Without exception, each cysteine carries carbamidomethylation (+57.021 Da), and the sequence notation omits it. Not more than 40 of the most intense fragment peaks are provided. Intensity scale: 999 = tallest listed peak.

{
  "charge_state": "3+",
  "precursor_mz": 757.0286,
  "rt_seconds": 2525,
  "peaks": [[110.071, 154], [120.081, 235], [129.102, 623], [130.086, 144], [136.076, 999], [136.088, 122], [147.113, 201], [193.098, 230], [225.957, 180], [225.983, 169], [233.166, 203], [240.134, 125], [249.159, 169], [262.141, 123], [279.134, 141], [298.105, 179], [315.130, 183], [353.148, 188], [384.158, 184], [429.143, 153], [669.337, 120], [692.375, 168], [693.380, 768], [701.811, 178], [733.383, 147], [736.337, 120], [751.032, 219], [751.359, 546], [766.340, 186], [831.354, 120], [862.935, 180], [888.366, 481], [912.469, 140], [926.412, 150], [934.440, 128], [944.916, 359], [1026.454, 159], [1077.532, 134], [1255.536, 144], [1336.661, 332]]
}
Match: QGEMVMEKPYSEATAELIDK - 0.90
Mods: none; Formula: C97H157N23O35S2; Monoisotopic mass: 2268.0654 Da; Precursor mass error: -0.6 ppm; Explained intensity: 42%; Bond coverage: 6 of 19; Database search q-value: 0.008; Order not fixed by the main ion series: Q1-E3, M6-K8, P9-I18
Labelled peaks: immonium Y 136.076 | y(1)-H2O 129.102 | precursor-NH3+++ 751.359 | y(12) 1336.661 | precursor-H2O+++ 751.032 | y(1) 147.113 | b(3) 315.130 | y(15)++ 862.935 | b(3)-NH3 298.105 | b(4)-NH3 429.143 | y(1)-NH3 130.086 | y(16)++ 912.469 | y(2) 262.141

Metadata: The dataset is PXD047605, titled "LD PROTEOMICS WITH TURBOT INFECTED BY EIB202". Origin (species): Scophthalmus maximus. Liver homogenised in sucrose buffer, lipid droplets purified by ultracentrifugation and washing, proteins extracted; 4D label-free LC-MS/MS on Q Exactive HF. Experimental condition: material: liver lipid droplets; time: 48 hours post-injection; treatment: PBS injection (control). Digested with trypsin. Tandem mass spectra were obtained on Q Exactive HF by means of HCD fragmentation.